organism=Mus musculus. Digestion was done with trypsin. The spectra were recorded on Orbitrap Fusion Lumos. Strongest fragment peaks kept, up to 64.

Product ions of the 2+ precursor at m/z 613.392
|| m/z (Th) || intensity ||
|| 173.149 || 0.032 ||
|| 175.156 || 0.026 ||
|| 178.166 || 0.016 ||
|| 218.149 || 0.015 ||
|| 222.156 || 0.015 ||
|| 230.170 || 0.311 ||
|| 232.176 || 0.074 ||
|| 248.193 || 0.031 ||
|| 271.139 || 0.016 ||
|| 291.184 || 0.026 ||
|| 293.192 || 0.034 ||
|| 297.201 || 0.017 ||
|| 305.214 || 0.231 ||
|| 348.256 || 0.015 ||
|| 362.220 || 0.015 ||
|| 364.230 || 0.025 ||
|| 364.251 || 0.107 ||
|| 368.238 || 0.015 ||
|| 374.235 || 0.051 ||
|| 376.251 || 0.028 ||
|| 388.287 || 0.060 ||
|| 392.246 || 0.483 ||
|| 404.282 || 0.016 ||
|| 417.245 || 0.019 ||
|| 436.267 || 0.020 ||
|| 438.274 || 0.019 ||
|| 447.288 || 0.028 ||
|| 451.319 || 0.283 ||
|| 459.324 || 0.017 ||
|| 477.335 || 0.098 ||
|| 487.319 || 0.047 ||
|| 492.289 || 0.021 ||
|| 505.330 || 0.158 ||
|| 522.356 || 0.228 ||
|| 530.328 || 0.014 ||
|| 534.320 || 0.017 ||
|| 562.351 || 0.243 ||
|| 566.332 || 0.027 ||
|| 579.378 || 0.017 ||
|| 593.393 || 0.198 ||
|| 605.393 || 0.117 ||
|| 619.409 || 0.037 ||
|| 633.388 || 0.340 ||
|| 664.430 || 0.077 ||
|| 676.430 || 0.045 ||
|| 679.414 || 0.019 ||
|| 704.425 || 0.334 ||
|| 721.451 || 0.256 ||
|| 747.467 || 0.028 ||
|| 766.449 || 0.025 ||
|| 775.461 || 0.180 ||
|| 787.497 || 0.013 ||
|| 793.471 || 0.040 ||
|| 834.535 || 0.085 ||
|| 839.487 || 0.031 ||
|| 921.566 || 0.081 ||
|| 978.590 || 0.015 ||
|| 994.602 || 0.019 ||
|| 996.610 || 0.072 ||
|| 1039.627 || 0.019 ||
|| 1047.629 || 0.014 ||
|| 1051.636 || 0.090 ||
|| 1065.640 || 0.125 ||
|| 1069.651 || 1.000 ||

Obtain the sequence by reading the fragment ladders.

A neutral mass of 1224.769 Da follows from the precursor at m/z 613.392 with charge 2+.

Take water plus a proton (19.018) as the start and read the y series from the C-terminus:
y1 451.319: +432.301 = K(+304.21)
y2 522.356: +71.037 = A
y3 593.393: +71.037 = A
y4 664.430: +71.037 = A
y5 721.451: +57.021 = G
y6 834.535: +113.084 = L/I
Gap between the last y ion and the whole peptide (MH+): 391.24 = S with the terminal +304.21

The b series is read from the N-terminus and starts from a proton (1.007):
b1 392.246: +391.239 = S with the terminal +304.21
b2 505.330: +113.084 = L/I
b3 562.351: +57.021 = G
b4 633.388: +71.037 = A
b5 704.425: +71.037 = A
b6 775.461: +71.036 = A
The gap from the last b ion to the whole peptide (MH+, less water) is 432.31, which corresponds to K(+304.21)

We match the spectrum to [TMTpro]-SIGAAAK[TMTpro], calculated mass 1224.769 Da. The mass differences alone cannot distinguish L from I.

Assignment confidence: very high, 99%
Marked peaks: y1+ 451.319, y2+ 522.356, y3+ 593.393, y4+ 664.430, y5+ 721.451, y6+ 834.535, b1+ 392.246, b2+ 505.330, b3+ 562.351, b4+ 633.388, b5+ 704.425, b6+ 775.461, b2-H2O+ 487.319, a1+ 364.251, a2+ 477.335, a4+ 605.393, a5+ 676.430, a6+ 747.467, int GAAA 271.139, cleaved tag 305.214